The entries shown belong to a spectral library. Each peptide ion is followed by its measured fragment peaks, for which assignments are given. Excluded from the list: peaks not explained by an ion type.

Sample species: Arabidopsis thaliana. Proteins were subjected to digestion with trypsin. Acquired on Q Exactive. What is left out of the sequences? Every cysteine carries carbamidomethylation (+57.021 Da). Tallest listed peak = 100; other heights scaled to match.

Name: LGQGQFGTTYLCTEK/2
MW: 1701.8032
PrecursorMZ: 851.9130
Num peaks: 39
120.082 9 immonium F
129.103 13 y(1)-H2O
130.087 10 y(1)-NH3
136.076 7 immonium Y
147.114 14 y(1)
171.114 18 b(2)
186.088 39 GQ internal
243.110 13 GQG internal
258.147 10 y(2)-H2O
271.178 6 a(3)
276.158 8 y(2)
299.173 25 b(3)
314.147 13 QGQ internal
333.157 8 GQF internal
356.194 18 b(4)
371.170 8 GQGQ internal
377.205 23 y(3)
467.227 11 b(5)-NH3
484.255 8 b(5)
519.225 6 y(4)-H2O
537.235 56 y(4)
613.315 6 b(6)-H2O
614.300 6 b(6)-NH3
650.323 39 y(5)
757.852 7 y(13)-H2O(2+)
758.355 7 y(13)-NH3(2+)
813.385 30 y(6)
843.394 6 parent-NH3(2+)
914.433 34 y(7)
1015.477 21 y(8)
1054.491 13 y(9)-H2O
1072.503 100 y(9)
1201.572 10 y(10)-H2O
1202.558 6 y(10)-NH3
1219.572 82 y(10)
1330.599 9 y(11)-NH3
1347.624 9 y(11)
1387.629 10 y(12)-NH3
1404.652 41 y(12)
Assignment confidence: firm

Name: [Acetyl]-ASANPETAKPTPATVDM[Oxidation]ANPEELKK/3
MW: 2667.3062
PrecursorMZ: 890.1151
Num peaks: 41
129.103 55 y(1)-H2O
131.083 12 SA-CO internal
147.114 16 y(1)
159.078 23 SA internal
183.077 37 b(2)-H2O
186.089 12 AN internal
199.109 13 PT internal
201.088 63 b(2)
227.104 28 PE internal
254.115 100 b(3)-H2O
272.126 74 b(3)
273.121 68 SAN internal
275.209 21 y(2)
310.143 12 PET-H2O internal
328.153 24 PET internal
341.148 20 NPE internal
356.150 16 PEE internal
368.160 12 b(4)-H2O
386.168 21 b(4)
388.295 14 y(3)
399.192 22 PETA internal
469.234 13 PEEL internal
527.284 36 PETAK internal
743.436 73 y(6)
779.898 24 y(14)(2+)
857.488 31 y(7)
878.948 27 y(16)(2+)
928.524 26 y(8)
1011.557 13 y(9)-CH4SO
1029.046 18 y(19)(2+)
1075.561 23 y(9)
1093.561 13 y(20)(2+)
1110.085 34 y(21)-CH4SO(2+)
1126.586 23 y(10)-CH4SO
1133.583 14 y(21)-NH3(2+)
1142.093 56 y(21)(2+)
1190.584 51 y(10)
1289.642 13 y(11)
1558.785 18 y(14)
1692.892 17 y(16)-CH4SO
1756.882 42 y(16)
Assignment confidence: firm

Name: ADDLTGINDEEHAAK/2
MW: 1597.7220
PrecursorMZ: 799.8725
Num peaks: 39
129.103 5 y(1)-H2O
130.087 3 y(1)-NH3
147.113 7 y(1)
159.077 6 a(2)
187.072 20 b(2)
201.125 12 y(2)-NH3
209.104 5 HA internal
215.140 5 LT internal
218.151 7 y(2)
229.119 5 DL internal
231.063 3 DD internal
284.088 4 b(3)-H2O
289.188 10 y(3)
302.100 100 b(3)
312.157 5 DLT-H2O internal
330.168 7 DLT internal
344.148 3 DDL internal
387.189 17 a(4)
415.186 7 b(4)
426.248 21 y(4)
488.239 3 a(5)
498.217 5 b(5)-H2O
516.233 9 b(5)
542.262 3 y(10)(2+)
555.289 6 y(5)
573.254 8 b(6)
592.784 7 y(11)(2+)
666.327 3 y(6)-H2O
684.335 13 y(6)
895.390 3 y(8)-H2O
896.378 11 y(8)-NH3
913.405 50 y(8)
1026.489 15 y(9)
1065.499 4 y(10)-H2O
1083.512 65 y(10)
1166.557 5 y(11)-H2O
1167.542 4 y(11)-NH3
1184.560 50 y(11)
1297.642 3 y(12)
Assignment confidence: firm

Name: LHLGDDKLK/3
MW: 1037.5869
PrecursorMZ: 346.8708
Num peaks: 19
129.103 92 y(1)-H2O
130.087 34 y(1)-NH3
147.113 52 y(1)
186.137 14 y(3)-NH3(2+)
194.651 13 y(3)(2+)
223.156 47 a(2)
242.187 9 y(2)-H2O
243.652 13 y(4)-NH3(2+)
251.151 100 b(2)
252.165 44 y(4)(2+)
260.198 31 y(2)
309.175 15 y(8)(3+)
364.235 13 b(3)
388.293 13 y(3)
423.200 28 HLGD internal
503.320 11 y(4)
618.344 4 y(5)
675.368 33 y(6)
788.461 4 y(7)
Assignment confidence: firm